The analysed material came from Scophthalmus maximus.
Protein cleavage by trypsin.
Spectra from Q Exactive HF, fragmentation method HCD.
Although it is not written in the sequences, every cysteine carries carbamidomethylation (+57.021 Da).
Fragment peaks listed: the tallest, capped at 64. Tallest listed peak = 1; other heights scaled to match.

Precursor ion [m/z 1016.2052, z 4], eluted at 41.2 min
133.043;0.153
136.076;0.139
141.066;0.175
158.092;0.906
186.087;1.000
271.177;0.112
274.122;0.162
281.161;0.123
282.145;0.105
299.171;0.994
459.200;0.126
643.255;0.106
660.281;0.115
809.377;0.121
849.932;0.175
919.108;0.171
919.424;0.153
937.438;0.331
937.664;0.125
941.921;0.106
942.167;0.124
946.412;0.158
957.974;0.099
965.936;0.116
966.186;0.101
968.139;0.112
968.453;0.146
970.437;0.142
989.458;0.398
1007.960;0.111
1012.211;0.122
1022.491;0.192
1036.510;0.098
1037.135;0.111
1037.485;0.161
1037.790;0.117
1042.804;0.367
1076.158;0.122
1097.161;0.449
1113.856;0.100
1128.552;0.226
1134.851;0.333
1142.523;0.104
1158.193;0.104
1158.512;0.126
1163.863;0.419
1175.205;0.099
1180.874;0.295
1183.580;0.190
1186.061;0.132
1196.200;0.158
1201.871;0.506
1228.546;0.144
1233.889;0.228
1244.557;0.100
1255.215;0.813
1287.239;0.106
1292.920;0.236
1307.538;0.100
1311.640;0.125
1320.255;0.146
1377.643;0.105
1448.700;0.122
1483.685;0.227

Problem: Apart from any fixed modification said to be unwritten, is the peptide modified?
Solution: Yes, the peptide has oxidation on M13.

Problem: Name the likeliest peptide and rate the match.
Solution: NALCNSLYCPDHM[Oxidation]VDNVQSEHLHQFVQNNFTSAR
Confidence: 99%

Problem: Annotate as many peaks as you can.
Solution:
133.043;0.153 Imm-C(cam)
136.076;0.139 Imm-Y
141.066;0.175 none
158.092;0.906 a2
186.087;1.000 b2
271.177;0.112 a3
274.122;0.162 int. LC
281.161;0.123 b3-H2O
282.145;0.105 b3-NH3
299.171;0.994 b3
459.200;0.126 b4
643.255;0.106 b6-NH3
660.281;0.115 b6
809.377;0.121 y7
849.932;0.175 y14++
919.108;0.171 none
919.424;0.153 y8-H2O
937.438;0.331 y8
937.664;0.125 none
941.921;0.106 none
942.167;0.124 none
946.412;0.158 none
957.974;0.099 y16++
965.936;0.116 none
966.186;0.101 none
968.139;0.112 none
968.453;0.146 none
970.437;0.142 none
989.458;0.398 y25+++
1007.960;0.111 none
1012.211;0.122 none
1022.491;0.192 none
1036.510;0.098 y9
1037.135;0.111 none
1037.485;0.161 none
1037.790;0.117 none
1042.804;0.367 y26+++
1076.158;0.122 none
1097.161;0.449 y27+++
1113.856;0.100 none
1128.552;0.226 y19++
1134.851;0.333 y28+++
1142.523;0.104 none
1158.193;0.104 none
1158.512;0.126 none
1163.863;0.419 y29+++
1175.205;0.099 none
1180.874;0.295 none
1183.580;0.190 y10
1186.061;0.132 y20++
1196.200;0.158 none
1201.871;0.506 y30+++
1228.546;0.144 none
1233.889;0.228 none
1244.557;0.100 none
1255.215;0.813 y31+++
1287.239;0.106 none
1292.920;0.236 y32+++
1307.538;0.100 b22++
1311.640;0.125 y11
1320.255;0.146 none
1377.643;0.105 y23++
1448.700;0.122 y12
1483.685;0.227 y25++

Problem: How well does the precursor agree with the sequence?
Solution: The mass error is -2.1 ppm, as the calculated m/z is 1016.2074.